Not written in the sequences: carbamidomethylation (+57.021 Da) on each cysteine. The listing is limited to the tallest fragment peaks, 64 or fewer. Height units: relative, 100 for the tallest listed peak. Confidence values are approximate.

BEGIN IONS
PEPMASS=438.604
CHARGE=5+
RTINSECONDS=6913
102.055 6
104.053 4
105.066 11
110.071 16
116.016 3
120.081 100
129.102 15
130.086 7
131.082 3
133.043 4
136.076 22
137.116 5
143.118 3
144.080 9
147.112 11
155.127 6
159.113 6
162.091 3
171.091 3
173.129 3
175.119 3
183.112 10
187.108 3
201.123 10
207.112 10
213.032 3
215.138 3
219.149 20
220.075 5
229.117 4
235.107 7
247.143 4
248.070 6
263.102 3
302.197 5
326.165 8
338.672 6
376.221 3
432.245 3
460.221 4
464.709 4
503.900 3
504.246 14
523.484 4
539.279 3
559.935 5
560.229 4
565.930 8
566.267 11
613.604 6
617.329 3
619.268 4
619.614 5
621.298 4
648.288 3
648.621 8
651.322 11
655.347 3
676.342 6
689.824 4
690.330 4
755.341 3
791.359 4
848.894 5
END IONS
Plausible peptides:
* VFSCSVMHEALHN(+0.98)HYTQK 99%
Molecular formula: C95H141N27O29S2; Monoisotopic mass: 2187.9830 Da; Bonds covered: 12 of 17; Neutral mass: 2187.984 Da
Annotation:
- imm E, 102.055
- imm M, 104.053
- imm H, 110.071
- imm F, 120.081
- y1-H2O, 129.102
- y1-NH3, 130.086
- imm C(cam), 133.043
- imm Y, 136.076
- y1, 147.112
- SV-CO internal, 159.113
- SV internal, 187.108
- FS-CO internal, 207.112
- a2, 219.149
- SC-CO internal, 220.075
- FS internal, 235.107
- b2, 247.143
- SC internal, 248.070
- y5 2+, 338.672
- y3, 376.221
- y11 3+, 460.221
- y7 2+, 464.709
- y12 3+, 503.900
- y4, 539.279
- y14 3+, 565.930
- y14 3+ isotope, 566.267
- y15 3+, 619.268
- y10 2+, 621.298
- y16 3+, 648.288
- y5, 676.342
- y11 2+, 689.824
- y11 2+ isotope, 690.330
- y12 2+, 755.341
- y6, 791.359

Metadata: Organism: Homo sapiens. Recorded for this sample: material: FFPE prostate tissue; method: super-SILAC spike-in, SAX fractionation, Q Exactive. Note that fragmentation was by HCD.